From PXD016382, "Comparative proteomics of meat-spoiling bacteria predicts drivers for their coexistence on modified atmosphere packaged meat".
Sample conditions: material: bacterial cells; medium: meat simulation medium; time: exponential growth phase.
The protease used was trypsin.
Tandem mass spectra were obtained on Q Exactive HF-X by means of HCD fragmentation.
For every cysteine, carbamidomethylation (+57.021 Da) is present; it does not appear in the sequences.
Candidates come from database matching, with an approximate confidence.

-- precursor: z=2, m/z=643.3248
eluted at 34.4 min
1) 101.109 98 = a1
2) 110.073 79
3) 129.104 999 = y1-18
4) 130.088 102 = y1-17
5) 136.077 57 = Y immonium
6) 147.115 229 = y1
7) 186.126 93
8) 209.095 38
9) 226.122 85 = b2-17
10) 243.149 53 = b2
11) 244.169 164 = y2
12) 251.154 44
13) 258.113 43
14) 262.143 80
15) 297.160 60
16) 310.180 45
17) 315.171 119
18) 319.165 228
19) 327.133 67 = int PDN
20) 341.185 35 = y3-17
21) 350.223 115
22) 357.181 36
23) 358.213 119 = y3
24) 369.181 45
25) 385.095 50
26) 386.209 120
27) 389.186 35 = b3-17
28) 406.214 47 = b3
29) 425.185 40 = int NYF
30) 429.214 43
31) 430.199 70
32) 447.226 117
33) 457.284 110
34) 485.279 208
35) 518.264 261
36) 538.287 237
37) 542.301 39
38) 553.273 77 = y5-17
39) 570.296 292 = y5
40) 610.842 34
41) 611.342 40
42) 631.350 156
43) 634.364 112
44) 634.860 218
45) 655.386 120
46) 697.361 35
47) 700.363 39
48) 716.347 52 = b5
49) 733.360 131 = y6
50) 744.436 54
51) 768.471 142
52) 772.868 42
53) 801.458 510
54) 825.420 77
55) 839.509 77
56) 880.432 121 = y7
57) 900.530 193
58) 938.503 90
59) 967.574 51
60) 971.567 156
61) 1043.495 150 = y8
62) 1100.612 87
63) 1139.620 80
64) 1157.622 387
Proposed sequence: KNYFYPDNPK (prob. 99%)
PTMs: none
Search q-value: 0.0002